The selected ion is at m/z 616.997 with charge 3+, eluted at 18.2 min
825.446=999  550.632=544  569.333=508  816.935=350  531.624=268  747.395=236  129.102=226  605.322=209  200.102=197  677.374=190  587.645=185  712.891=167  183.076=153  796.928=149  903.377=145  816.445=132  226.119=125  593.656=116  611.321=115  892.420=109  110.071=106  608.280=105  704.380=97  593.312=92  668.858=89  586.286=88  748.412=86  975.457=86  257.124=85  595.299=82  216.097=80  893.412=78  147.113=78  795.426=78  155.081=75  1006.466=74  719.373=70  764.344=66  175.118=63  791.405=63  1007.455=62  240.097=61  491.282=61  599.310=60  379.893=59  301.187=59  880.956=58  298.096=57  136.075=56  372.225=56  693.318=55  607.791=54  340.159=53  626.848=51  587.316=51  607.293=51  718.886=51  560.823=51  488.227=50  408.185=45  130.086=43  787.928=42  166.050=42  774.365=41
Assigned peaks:
y1 +R	175.118
y11++	569.333
y12++ +D	626.848
y13++ +T	677.374
y14++ +A	712.891
y15++ +A	748.412
y16++ +P	796.928
y16+++	531.624
y17++ +G	825.446
y17+++	550.632
b2 +AQ	200.102
b3 +G	257.124
y11-NH3++	560.823
y13-NH3++	668.858
y14-NH3++	704.380
y16-H2O++	787.928
y17-H2O++	816.445
y17-NH3++	816.935
y18-NH3++	880.956
b2-NH3	183.076
b3-NH3	240.097
b5-NH3	408.185
precursor-NH3+++	611.321
int. GP	155.081
int. GPA	226.119
Possible identities:
* AQGPAATDAPSRPGRLAGR 90%
Mods: none
Formula: C76H129N29O25
Monoisotopic mass: 1847.9714 Da
Intensity explained: 59%
Backbone bonds with an ion: 8 of 18
Observed mass: 1847.969 Da
Residues whose order the peaks leave open: A1-Q2, A9-G18

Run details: Experimental condition: run type: standard. These are HCD spectra. No biological sample was used; the peptides were synthesised.